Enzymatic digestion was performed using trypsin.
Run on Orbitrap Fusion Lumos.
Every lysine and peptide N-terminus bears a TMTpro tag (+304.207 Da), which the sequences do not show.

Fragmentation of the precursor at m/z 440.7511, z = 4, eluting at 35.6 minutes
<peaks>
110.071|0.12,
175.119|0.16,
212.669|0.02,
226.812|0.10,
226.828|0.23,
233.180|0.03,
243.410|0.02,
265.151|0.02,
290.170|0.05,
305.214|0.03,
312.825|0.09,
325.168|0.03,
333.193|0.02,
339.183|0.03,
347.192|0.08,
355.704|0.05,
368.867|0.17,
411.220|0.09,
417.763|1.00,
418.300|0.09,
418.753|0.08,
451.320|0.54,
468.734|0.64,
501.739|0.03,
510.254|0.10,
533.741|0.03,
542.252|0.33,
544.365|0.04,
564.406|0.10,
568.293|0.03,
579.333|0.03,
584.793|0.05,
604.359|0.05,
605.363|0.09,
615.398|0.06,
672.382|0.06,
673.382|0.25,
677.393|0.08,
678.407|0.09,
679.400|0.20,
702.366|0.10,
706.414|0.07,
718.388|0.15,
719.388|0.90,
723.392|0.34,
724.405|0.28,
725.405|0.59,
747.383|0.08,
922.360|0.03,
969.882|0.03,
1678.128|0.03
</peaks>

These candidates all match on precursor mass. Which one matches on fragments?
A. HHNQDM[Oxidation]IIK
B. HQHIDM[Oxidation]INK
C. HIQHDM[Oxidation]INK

HHNQDM[Oxidation]IIK, option A. Counting the matched b and y ions gives 9 for A, 1 for B and 1 for C.

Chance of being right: 0.99
Identified fragments: 468.734 (b5++); 451.320 (y1); 542.252 (b6++); 110.071 (imm. H); 564.406 (y2); 411.220 (b4++); 312.825 (b5+++); 347.192 (b3++); 290.170 (b2++); 579.333 (b2); 305.214 (cleaved tag); 533.741 (b6-NH3++)